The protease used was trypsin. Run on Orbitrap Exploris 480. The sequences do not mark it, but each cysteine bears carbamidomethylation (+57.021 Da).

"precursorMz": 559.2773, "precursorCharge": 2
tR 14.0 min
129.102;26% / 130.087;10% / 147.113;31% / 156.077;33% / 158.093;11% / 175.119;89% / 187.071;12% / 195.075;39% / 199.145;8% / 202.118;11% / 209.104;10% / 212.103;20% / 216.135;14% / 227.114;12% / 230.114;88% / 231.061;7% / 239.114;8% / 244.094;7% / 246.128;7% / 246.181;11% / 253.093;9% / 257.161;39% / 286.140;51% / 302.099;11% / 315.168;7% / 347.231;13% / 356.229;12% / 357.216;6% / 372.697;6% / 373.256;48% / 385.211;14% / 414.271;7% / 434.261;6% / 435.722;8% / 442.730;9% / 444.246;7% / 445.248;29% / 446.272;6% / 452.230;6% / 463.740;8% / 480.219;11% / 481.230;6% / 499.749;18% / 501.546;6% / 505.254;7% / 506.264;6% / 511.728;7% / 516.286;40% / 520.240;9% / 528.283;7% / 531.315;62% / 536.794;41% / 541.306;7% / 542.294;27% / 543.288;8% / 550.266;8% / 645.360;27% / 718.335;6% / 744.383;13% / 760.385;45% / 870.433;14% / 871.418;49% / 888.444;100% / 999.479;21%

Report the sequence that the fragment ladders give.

The precursor has m/z 559.2773 and charge 2+, which gives a neutral mass of 1116.540 Da.

y ions: C-terminus first, starting mass water plus a proton (19.018):
y1 147.113: +128.095 = K
y2 246.181: +99.068 = V
y3 347.231: +101.050 = T
y4 434.261: +87.030 = S
y5 531.315: +97.054 = P
y6 645.360: +114.045 = N
y7 760.385: +115.025 = D
y8 888.444: +128.059 = Q
Final y -> MH+: 229.10 = tentatively Q + T, order unknown

Together the steps give {229.10}QDNPSTVK, with each open stretch written as its mass.

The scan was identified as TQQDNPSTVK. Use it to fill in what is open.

- TQ: calculated 229.106, observed 229.10
Total: 1116.541 Da calculated, 1116.540 Da from the precursor.

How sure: 99%
Peak identities:
mz,ion
129.102,y1-H2O
130.087,y1-NH3
147.113,y1
202.118,a2
212.103,b2-H2O
230.114,b2
244.094,int(QD)
246.181,y2
286.140,int(PST)
347.231,y3
385.211,int(PSTV)
434.261,y4
435.722,y8-H2O^2
499.749,y9-H2O^2
531.315,y5
645.360,y6
760.385,y7
870.433,y8-H2O
871.418,y8-NH3
888.444,y8
999.479,y9-NH3